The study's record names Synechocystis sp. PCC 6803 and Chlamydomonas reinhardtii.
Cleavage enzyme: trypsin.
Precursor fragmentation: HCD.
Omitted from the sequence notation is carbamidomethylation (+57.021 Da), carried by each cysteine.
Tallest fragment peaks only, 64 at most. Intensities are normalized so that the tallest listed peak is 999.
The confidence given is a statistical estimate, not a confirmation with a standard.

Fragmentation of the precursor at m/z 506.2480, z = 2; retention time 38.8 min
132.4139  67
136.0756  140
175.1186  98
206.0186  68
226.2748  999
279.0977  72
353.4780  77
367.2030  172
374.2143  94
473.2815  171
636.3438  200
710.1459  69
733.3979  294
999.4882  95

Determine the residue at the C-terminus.
Residue: arginine (R).

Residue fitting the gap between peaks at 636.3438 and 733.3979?
The gap amounts to 97.0541; the matching residue is proline (P) at residue mass 97.0528.

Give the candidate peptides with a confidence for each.
YDPYVQAR
How sure: very high, 99%

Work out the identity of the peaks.
136.0756 Imm-Y | 175.1186 y1+ | 279.0977 b2+ | 367.2030 y6++ | 374.2143 y3+ | 473.2815 y4+ | 636.3438 y5+ | 733.3979 y6+

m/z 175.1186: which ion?
At m/z 175.1186: y1+, corresponding to the last residue (R), charge 1+.

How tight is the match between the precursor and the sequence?
m/z calculated: 506.2483. Resulting error: -0.7 ppm.

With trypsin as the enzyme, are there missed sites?
None.

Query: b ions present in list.
b2.